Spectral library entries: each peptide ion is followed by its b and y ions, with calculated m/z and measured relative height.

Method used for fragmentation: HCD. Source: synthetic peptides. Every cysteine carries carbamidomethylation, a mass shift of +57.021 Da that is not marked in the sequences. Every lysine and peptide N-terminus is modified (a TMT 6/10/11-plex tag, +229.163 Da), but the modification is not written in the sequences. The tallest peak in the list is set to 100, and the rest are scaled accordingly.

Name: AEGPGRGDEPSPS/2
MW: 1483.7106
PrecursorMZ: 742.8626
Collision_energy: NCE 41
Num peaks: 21
203.103 71 y2
290.135 6 y3
301.207 20 b1
387.187 5 y4
399.227 9 b6 2+
427.738 2 b7 2+
430.250 29 b2
485.251 100 b8 2+
487.271 19 b3
549.773 37 b9 2+
584.324 2 b4
598.299 8 b10 2+
641.346 8 b5
641.815 12 b11 2+
690.341 3 b12 2+
969.495 8 b8
998.454 4 y10
1055.475 16 y11
1098.538 4 b9
1184.518 5 y12
1282.623 2 b11

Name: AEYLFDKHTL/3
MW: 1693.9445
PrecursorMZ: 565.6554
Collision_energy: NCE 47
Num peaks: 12
132.102 6 y1
233.150 7 y2
301.207 31 b1
370.208 3 y3
430.250 100 b2
593.313 54 b3
663.379 4 b7 2+
706.397 18 b4
727.466 2 y4
842.493 1 y5
853.466 3 b5
968.493 16 b6

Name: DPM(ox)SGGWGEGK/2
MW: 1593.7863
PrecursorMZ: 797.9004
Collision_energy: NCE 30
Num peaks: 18
345.197 100 b1
376.276 8 y1
433.297 28 y2
442.250 2 b2
562.340 4 y3
589.285 3 b3
619.361 14 y4
625.805 18 y10 2+
676.317 3 b4
733.339 2 b5
805.441 6 y5
862.462 5 y6
919.484 9 y7
976.440 3 b7
1006.516 9 y8
1033.461 1 b8
1162.504 5 b9
1250.604 20 y10

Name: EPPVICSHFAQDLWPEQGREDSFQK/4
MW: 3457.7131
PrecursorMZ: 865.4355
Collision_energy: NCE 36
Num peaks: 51
359.213 44 b1
376.276 15 y1
456.266 16 b2
504.334 7 y2
553.318 1 b3
575.300 46 b8 2+
598.317 3 y8 2+
648.834 34 b9 2+
651.403 8 y3
652.387 72 b4
655.329 1 y14 3+
662.346 20 y9 2+
684.353 26 b10 2+
726.868 4 y10 2+
738.435 36 y4
748.382 14 b11 2+
765.471 47 b5
775.394 100 y11 2+
805.895 57 b12 2+
816.403 8 y18 3+
853.462 9 y5
862.437 19 b13 2+
868.434 51 y12 2+
869.427 4 b20 3+
898.757 2 y20 3+
907.769 2 b21 3+
924.976 70 y13 2+
925.501 68 b6
936.452 2 y21 3+
936.780 2 b22 3+
955.477 5 b14 2+
982.504 48 y6
1001.826 3 y23 3+
1012.534 60 b7
1028.489 4 b24 3+
1034.177 22 y24 3+
1046.518 34 y15 2+
1082.037 88 y16 2+
1149.592 6 b8
1155.571 53 y17 2+
1195.627 3 y8
1224.101 8 y18 2+
1267.617 7 y19 2+
1323.685 2 y9
1347.632 7 y20 2+
1404.174 2 y21 2+
1404.666 2 b22 2+
1452.728 2 y10
1549.781 18 y11
1550.761 9 y24 2+
1735.860 1 y12

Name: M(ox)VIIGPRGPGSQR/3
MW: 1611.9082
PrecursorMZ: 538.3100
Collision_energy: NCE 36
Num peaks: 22
175.119 100 y1
272.646 7 y5 2+
301.156 5 y6 2+
303.178 8 y2
377.206 12 b1
390.210 3 y3
427.733 9 y8 2+
447.231 7 y4
456.244 11 y9 2+
476.274 28 b2
506.812 12 b7 2+
512.786 11 y10 2+
544.284 35 y5
569.328 18 y11 2+
589.358 39 b3
601.305 70 y6
612.360 8 b10 2+
618.862 58 y12 2+
655.876 14 b11 2+
702.442 12 b4
719.906 18 b12 2+
759.464 9 b5

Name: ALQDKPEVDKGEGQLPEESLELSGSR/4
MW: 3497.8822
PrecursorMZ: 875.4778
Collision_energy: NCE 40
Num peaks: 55
175.119 23 y1
262.151 4 y2
301.207 40 b1
319.172 10 y3
406.204 21 y4
414.291 23 b2
507.821 28 b5 2+
519.289 38 y5
542.350 16 b3
556.347 2 b6 2+
602.296 6 y11 2+
604.699 4 b10 3+
620.869 18 b7 2+
623.706 3 b11 3+
648.331 19 y6
657.377 100 b4
666.721 17 b12 3+
670.403 5 b8 2+
685.728 13 b13 3+
727.916 33 b9 2+
728.414 86 b14 3+
761.415 12 y7
766.109 25 b15 3+
798.460 11 b16 3+
841.474 8 b17 3+
848.447 35 y8
884.488 7 b18 3+
906.545 3 b10 2+
913.499 8 b19 3+
935.056 2 b11 2+
948.178 10 y22 3+
977.490 27 y9
994.208 2 b21 3+
999.577 9 b12 2+
1023.039 17 y17 2+
1028.088 4 b13 2+
1066.901 1 y25 3+
1080.553 2 y18 2+
1092.117 12 b14 2+
1106.532 17 y10
1108.931 6 b25 3+
1130.087 2 y19 2+
1148.659 5 b15 2+
1203.585 90 y11
1240.730 2 b7
1243.135 7 y21 2+
1316.669 12 y12
1326.228 1 b18 2+
1339.799 1 b8
1369.744 1 b19 2+
1444.728 2 y13
1454.826 5 b9
1501.749 9 y14
1630.792 1 y15
1687.813 4 y16